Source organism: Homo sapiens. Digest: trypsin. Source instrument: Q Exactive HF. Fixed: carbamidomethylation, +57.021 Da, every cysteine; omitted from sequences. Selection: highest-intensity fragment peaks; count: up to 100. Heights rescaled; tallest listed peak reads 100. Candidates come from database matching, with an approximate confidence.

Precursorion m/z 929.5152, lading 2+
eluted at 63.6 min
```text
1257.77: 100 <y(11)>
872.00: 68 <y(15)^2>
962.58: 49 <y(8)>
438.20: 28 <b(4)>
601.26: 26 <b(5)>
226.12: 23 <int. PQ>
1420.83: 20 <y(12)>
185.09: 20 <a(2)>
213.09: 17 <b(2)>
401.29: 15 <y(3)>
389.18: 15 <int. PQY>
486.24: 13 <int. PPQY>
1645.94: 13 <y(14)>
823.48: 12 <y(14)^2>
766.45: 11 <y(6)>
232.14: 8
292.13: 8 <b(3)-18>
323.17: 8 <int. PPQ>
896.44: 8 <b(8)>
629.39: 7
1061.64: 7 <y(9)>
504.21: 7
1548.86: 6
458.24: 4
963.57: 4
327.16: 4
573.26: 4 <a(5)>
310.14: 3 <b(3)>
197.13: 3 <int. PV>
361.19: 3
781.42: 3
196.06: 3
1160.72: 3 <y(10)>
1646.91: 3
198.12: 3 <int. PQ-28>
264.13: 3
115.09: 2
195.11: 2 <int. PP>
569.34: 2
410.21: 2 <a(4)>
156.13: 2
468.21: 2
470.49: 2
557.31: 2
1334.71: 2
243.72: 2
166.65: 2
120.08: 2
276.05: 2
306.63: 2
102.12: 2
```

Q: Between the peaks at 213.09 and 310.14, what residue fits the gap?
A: They sit 97.05 apart, and that matches proline (P) (residue mass 97.05).

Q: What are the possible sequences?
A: DPPQYPVVPVHLDRII, 99%